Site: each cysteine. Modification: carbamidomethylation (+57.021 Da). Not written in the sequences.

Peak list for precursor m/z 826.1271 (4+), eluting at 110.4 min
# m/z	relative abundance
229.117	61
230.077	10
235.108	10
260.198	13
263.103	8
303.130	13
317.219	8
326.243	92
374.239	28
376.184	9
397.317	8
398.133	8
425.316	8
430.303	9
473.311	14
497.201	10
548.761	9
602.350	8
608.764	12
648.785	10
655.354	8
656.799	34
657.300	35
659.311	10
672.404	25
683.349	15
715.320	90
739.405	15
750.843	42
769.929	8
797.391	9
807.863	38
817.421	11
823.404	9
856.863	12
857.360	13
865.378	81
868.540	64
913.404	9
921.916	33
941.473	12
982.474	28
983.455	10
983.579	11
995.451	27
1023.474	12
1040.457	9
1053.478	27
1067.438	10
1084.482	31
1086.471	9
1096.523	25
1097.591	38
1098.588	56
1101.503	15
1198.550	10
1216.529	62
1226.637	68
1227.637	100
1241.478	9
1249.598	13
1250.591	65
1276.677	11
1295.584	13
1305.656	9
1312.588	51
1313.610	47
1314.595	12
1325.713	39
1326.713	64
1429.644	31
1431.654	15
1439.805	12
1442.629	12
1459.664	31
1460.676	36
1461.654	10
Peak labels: b2 at 229.12, internal-DN at 230.08, internal-DF-CO at 235.11, y2 at 260.20, internal-DF at 263.10, y3 at 374.24, b3 at 376.18, y4 at 473.31, b11²⁺ at 548.76, y5 at 602.35, y10²⁺ at 608.76, a6 at 655.35, b13²⁺ at 656.80, b13²⁺ iso1 at 657.30, b6 at 683.35, y13²⁺ at 715.32, y6 at 739.41, y14²⁺ at 750.84, b8 at 797.39, y15²⁺ at 807.86, y16-NH3²⁺ at 856.86, y16-NH3²⁺ iso1 at 857.36, y16²⁺ at 865.38, y17-NH3²⁺ at 913.40, y17²⁺ at 921.92, y8 at 941.47, b10 at 982.47, y18²⁺ at 995.45, y9-NH3 at 1084.48, b11 at 1096.52, y9 at 1101.50, y10 at 1216.53, b13-NH3 at 1295.58, b13 at 1312.59, y13 at 1429.64, b14-NH3 at 1442.63, b14 at 1459.66, b14 iso1 at 1460.68
Proposed peptide: VEFGLHGGANNTDFIDNAGGVDCSDHEVNIK
Confidence: 0.99
Competing matches: none
Mods: only the fixed ones
Theoretical neutral mass: 3300.4742 Da
Error: +1.5 ppm
Intensity explained: 51%
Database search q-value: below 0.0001
Protein match: NAD-specific glutamate dehydrogenase (gdhB, Q9HZE0)
Location: 1150-1180
Organism: Pseudomonas aeruginosa
Measured neutral mass: 3300.479 Da

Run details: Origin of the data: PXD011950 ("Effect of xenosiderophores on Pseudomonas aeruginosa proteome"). The sample material stems from Pseudomonas aeruginosa PAO1. Sample conditions: strain: PAO1; material: cell lysate; medium: iron-starvation medium. Digested with trypsin. Mass spectrometer: Q Exactive.